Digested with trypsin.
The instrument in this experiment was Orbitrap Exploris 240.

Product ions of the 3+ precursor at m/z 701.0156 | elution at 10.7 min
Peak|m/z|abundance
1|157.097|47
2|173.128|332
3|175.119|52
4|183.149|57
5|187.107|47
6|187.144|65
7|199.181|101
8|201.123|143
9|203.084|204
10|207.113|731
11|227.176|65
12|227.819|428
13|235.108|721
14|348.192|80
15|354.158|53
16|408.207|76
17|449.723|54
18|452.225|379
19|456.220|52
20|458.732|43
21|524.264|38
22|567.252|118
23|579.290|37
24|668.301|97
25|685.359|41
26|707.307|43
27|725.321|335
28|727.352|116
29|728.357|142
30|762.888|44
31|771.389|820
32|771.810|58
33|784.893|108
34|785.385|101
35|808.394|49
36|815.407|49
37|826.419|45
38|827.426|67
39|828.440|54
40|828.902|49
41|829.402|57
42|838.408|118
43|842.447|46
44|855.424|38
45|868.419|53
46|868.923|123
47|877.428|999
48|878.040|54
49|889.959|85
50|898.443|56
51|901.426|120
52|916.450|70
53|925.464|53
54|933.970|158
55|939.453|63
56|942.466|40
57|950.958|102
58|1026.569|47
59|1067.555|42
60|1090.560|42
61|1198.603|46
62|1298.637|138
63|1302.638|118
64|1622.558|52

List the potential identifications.
1. AYLPDSRPYVTLGTDGYGR | 99%

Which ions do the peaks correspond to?
int VT-28 at 173.128 | y_1 at 175.119 | int VT at 201.123 | a_2 at 207.113 | b_2 at 235.108 | b_3 at 348.192 | y_7-18^2 at 354.158 | y_4 at 452.225 | int PDSR at 456.220 | y_5 at 567.252 | y_6 at 668.301 | y_7-18 at 707.307 | y_7 at 725.321 | y_14^2 at 771.389 | y_15^2 at 828.902 | y_15^2 13C at 829.402 | y_8 at 838.408 | y_16-18^2 at 868.419 | y_16-17^2 at 868.923 | y_16^2 at 877.428 | y_17-17^2 at 925.464 | y_17^2 at 933.970 | y_9 at 939.453 | y_12 at 1298.637

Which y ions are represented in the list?
y1, y4, y5, y6, y7, y8, y9, y12, y14, y15, y16 and y17.